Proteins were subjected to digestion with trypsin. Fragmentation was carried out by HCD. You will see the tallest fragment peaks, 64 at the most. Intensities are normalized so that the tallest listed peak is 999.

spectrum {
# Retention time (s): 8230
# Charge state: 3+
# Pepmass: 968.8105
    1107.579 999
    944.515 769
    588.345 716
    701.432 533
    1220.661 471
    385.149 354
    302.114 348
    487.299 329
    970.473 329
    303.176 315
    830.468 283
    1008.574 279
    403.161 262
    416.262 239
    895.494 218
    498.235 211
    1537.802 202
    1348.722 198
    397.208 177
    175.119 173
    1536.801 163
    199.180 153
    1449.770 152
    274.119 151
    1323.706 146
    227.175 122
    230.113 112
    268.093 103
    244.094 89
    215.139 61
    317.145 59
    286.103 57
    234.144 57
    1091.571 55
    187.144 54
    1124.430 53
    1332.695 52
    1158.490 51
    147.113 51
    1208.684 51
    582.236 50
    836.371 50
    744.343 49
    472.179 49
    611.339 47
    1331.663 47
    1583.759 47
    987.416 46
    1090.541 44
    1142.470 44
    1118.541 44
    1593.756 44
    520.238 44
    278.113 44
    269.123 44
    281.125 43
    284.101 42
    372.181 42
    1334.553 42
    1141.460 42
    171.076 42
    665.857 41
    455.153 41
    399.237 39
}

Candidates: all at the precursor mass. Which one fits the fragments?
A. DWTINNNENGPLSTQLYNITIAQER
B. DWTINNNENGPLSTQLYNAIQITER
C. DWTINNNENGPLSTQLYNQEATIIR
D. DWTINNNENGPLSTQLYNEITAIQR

Candidate D. Match counts for b and y ions: 13 for A, 13 for B, 13 for C and 17 for D.

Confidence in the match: 99%
Explained peaks:
- 1107.579: y9
- 944.515: y8
- 588.345: y5
- 701.432: y6
- 1220.661: y10
- 385.149: b3-H2O
- 302.114: b2
- 487.299: y4
- 303.176: y2
- 830.468: y7
- 403.161: b3
- 416.262: y3
- 498.235: b4-H2O
- 1537.802: y13 M+1
- 1348.722: y11
- 175.119: y1
- 1536.801: y13
- 1449.770: y12
- 274.119: a2
- 230.113: internal TQ
- 244.094: internal NE
- 215.139: internal TI
- 317.145: internal STQ
- 187.144: internal TI-CO
- 1158.490: b10
- 472.179: internal NNNE
- 987.416: b8
- 1090.541: y9-NH3
- 1142.470: b10-NH3 M+1
- 520.238: internal LYNE
- 278.113: internal YN
- 269.123: internal NGP
- 284.101: b2-H2O
- 1141.460: b10-NH3
- 665.857: y11-H2O²⁺
- 399.237: y3-NH3